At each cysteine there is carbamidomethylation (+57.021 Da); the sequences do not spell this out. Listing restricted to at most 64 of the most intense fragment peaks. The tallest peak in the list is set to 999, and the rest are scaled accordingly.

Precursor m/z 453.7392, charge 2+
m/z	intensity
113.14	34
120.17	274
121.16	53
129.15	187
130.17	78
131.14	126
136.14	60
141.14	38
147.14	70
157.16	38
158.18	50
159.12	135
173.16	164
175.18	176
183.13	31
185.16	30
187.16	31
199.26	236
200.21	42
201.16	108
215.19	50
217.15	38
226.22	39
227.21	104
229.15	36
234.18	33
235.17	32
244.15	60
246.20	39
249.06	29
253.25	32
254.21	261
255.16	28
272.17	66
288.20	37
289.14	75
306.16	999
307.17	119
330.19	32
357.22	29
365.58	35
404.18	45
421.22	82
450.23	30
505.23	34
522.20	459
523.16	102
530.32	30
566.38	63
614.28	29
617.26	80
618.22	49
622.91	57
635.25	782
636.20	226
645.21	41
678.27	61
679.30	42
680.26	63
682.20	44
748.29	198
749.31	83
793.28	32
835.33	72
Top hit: ASILTDMR, 99%
Molecular formula: C37H67N11O13S; Theoretical neutral mass: 905.4641 Da; Error: -0.2 ppm; Share of listed intensity explained: 61%; Protein: CIN85 and CD2AP related, isoform J (cindr, A0A0B4KI34); Order taken from the database: A1-S2
Peak annotations:
113.14	34	?
120.17	274	?
121.16	53	?
129.15	187	?
130.17	78	?
131.14	126	a2
136.14	60	?
141.14	38	b2-H2O
147.14	70	?
157.16	38	y1-H2O
158.18	50	y1-NH3
159.12	135	b2
173.16	164	?
175.18	176	y1
183.13	31	?
185.16	30	?
187.16	31	?
199.26	236	?
200.21	42	?
201.16	108	?
215.19	50	?
217.15	38	?
226.22	39	?
227.21	104	?
229.15	36	?
234.18	33	?
235.17	32	?
244.15	60	a3
246.20	39	?
249.06	29	?
253.25	32	?
254.21	261	b3-H2O
255.16	28	?
272.17	66	b3
288.20	37	y2-H2O
289.14	75	y2-NH3
306.16	999	y2
307.17	119	?
330.19	32	?
357.22	29	a4
365.58	35	?
404.18	45	y3-NH3
421.22	82	y3
450.23	30	?
505.23	34	y4-NH3
522.20	459	y4
523.16	102	y4 isotope
530.32	30	?
566.38	63	?
614.28	29	?
617.26	80	y5-H2O
618.22	49	?
622.91	57	?
635.25	782	y5
636.20	226	y5 isotope
645.21	41	?
678.27	61	?
679.30	42	?
680.26	63	?
682.20	44	?
748.29	198	y6
749.31	83	y6 isotope
793.28	32	?
835.33	72	?

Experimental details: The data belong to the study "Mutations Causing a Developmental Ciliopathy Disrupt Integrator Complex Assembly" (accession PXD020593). The study covers Drosophila melanogaster and Homo sapiens. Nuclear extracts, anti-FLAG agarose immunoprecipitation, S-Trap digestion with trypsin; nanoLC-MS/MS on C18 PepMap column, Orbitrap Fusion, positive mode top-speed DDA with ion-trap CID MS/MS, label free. Sample details: strain: S2. Proteins were proteolysed with trypsin. Mass spectrometer: Orbitrap Fusion. Fragment masses are of low resolution, good to about 0.5 m/z.